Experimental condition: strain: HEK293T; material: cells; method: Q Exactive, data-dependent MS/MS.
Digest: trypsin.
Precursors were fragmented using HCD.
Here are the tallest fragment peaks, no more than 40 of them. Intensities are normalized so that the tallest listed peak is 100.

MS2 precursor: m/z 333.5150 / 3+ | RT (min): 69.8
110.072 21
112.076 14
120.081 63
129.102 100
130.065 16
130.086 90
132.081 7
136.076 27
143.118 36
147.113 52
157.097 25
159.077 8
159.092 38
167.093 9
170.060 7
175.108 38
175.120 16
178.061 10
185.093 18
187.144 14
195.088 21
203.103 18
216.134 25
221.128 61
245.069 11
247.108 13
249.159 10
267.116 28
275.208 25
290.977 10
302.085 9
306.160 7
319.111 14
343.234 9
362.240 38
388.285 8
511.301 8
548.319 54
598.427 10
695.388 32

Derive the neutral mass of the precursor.
997.523 Da [(m/z − 1.00728) × 3].

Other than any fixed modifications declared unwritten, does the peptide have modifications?
No.

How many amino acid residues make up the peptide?
The peptide has 8 residues.

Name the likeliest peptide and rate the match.
TTTFWSKK
Chance of being right: 0.99

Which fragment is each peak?
120.081 -> imm(F), 129.102 -> y1-18, 130.086 -> y1-17, 147.113 -> y1, 159.092 -> imm(W), 175.108 -> a2, 185.093 -> b2-18, 203.103 -> b2, 216.134 -> SK internal, 275.208 -> y2, 362.240 -> y3, 548.319 -> y4, 695.388 -> y5